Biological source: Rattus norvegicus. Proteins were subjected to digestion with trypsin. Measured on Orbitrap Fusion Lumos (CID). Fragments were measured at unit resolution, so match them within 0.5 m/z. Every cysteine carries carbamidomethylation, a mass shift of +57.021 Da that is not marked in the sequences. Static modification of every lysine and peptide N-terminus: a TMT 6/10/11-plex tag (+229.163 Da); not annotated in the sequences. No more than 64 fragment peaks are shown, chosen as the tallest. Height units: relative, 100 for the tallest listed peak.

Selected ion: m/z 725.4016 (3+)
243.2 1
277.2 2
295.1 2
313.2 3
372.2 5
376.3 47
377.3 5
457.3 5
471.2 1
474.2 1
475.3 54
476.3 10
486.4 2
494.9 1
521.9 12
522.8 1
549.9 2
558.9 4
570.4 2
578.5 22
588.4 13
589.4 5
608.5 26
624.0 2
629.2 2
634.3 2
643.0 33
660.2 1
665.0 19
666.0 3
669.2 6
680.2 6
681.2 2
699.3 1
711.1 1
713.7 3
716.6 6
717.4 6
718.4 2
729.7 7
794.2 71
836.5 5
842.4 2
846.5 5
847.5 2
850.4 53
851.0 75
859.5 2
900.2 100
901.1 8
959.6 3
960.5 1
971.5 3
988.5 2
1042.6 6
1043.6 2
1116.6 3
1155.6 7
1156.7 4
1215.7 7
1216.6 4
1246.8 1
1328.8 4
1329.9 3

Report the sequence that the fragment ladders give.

Precursor neutral mass is 2173.183 Da (m/z 725.4016, charge state 3+).

y series, C-terminal end first, starting from the mass of water plus a proton (19.018):
y1 376.3: +357.3 = K(+229.16)
y2 475.3: +99.0 = V
y3 588.4: +113.1 = L/I
y5 846.5: +258.1 = perhaps E + E
y6 959.6: +113.1 = L/I
From the last y ion to the intact peptide (MH+): 1214.6 = a stretch of undetermined residues

b ions read from the N-terminal end; the starting point is a proton (1.007):
b 859.5: +858.5 = a stretch of undetermined residues
b 988.5: +129.0 = E
b 1116.6: +128.1 = Q
b 1215.7: +99.1 = V
b 1328.8: +113.1 = L/I

Reading, N- to C-terminus: {858.5}EQVL{258.1}LVK (unresolved stretches are given as masses). L stands for leucine or isoleucine, which have the same mass.

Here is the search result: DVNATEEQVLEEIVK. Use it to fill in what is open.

- [TMT6plex]-DVNATE: calculated 858.429, observed 858.5
- EE: calculated 258.085, observed 258.1
The peptide's calculated mass is 2173.188 Da.

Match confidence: secure, 99%
Fragment assignments:
y1 +K	376.3
y2 +V	475.3
y3 +I	588.4
y5 +EE	846.5
y6 +L	959.6
b6	859.5
b7 +E	988.5
b8 +Q	1116.6
b8++	558.9
b9 +V	1215.7
b9++	608.5
b10 +L	1328.8
b10++	665.0
b12++ +EE	794.2
b13++ +I	850.4
b14++ +V	900.2
y2-H2O	457.3
b6-NH3	842.4
b7-NH3	971.5
y1 isotope	377.3
y2 isotope	476.3
y3 isotope	589.4
y5 isotope	847.5
y6 isotope	960.5
b9 isotope	1216.6
b10 isotope	1329.9